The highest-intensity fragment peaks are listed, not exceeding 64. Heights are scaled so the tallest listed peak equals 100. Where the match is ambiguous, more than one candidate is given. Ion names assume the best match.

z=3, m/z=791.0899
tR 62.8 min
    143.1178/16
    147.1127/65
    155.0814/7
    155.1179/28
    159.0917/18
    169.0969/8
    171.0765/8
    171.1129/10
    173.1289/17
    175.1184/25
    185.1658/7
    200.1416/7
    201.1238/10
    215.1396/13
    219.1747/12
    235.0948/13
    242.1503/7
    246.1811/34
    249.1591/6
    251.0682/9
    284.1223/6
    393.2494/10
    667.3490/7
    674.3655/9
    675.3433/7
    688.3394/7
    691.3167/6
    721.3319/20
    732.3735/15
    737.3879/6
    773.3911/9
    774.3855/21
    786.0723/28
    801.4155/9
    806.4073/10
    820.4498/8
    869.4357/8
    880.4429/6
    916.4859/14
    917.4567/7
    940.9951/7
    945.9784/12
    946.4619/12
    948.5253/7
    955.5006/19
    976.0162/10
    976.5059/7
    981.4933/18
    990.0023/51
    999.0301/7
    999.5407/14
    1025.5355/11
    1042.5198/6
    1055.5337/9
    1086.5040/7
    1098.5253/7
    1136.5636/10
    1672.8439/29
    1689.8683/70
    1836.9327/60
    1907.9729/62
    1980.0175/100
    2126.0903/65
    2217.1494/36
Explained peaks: 147.1127 [y1], 155.1179 [b1], 242.1503 [internal QL], 246.1811 [y2], 393.2494 [y3], 674.3655 [b11^2], 732.3735 [b6], 801.4155 [b14-NH3^2], 820.4498 [y15^2], 916.4859 [b8], 945.9784 [b17-NH3^2], 981.4933 [b18-NH3^2], 990.0023 [b18^2], 999.0301 [y18^2], 999.5407 [y18^2 M+1], 1672.8439 [b15-NH3], 1689.8683 [b15], 1836.9327 [b16], 1907.9729 [b17], 1980.0175 [y18-NH3], 2126.0903 [b19], 2217.1494 [y20]
Likeliest peptide: [Delta:H(2)C(2)]-KGYTQQLAFRQPSSAFAAFVK - very likely
Modified residues: an acetaldehyde adduct on the N-terminus; Share of listed intensity explained: 62%; Bonds covered: 11 of 20; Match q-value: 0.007; From protein: Complement C3 (C3, P01024); Taxon: Homo sapiens; Residues the ladder does not order: G2-Y3, T4-Q6, L7-A8, F9-Q11, P12-A15

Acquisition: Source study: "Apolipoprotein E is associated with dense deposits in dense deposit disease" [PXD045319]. Source species: Homo sapiens. Peptides were generated by digestion with trypsin.